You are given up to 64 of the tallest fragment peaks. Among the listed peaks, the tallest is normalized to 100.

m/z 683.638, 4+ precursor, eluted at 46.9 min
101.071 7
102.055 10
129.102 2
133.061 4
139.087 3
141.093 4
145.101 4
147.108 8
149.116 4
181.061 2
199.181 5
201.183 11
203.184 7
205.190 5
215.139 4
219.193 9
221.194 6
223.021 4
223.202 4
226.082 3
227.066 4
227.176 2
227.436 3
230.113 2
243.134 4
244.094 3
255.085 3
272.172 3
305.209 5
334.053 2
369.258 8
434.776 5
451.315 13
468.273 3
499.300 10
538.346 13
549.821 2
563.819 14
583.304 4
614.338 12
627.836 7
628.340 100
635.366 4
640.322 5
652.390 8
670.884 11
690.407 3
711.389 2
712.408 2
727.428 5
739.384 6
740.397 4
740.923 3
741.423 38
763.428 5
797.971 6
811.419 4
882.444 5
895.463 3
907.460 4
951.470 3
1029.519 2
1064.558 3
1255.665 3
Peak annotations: 451.315 y1 +K[iTRAQ8plex], 538.346 y2 +S, 652.390 y3 +N, 895.463 y5 +DQ, 369.258 b1 2+ +[iTRAQ8plex]-K[iTRAQ8plex], 434.776 b2 2+ +M, 499.300 b3 2+ +E, 563.819 b4 2+ +E, 1255.665 b5 +E, 628.340 b5 2+, 741.423 b7 2+ +IL, 797.971 b8 2+ +L, 635.366 y3-NH3, 763.428 y4-NH3, 215.139 internal-EI-CO, 243.134 internal-EI, 101.071 immonium Q, 102.055 immonium E, 305.209 tag ion
Candidate sequences: {"[iTRAQ8plex]-K[iTRAQ8plex]MEEEILLLEDQNSK[iTRAQ8plex]": 0.99}
PTMs: an iTRAQ 8-plex tag on the N-terminus, an iTRAQ 8-plex tag on K1 and an iTRAQ 8-plex tag on K15; Molecular formula: C98[13C]21H203N28[15N]3O38S; Theoretical neutral mass: 2730.5242 Da; Bond coverage: 11 of 14

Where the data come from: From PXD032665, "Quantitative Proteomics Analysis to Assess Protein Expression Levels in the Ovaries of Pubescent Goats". Material from Capra hircus was analysed. Sample conditions: strain: Anhui white goat; material: ovary; itraq mix: prepubertal and pubertal ovaries. The peptides result from digestion with trypsin. Analysis was carried out on Q Exactive HF.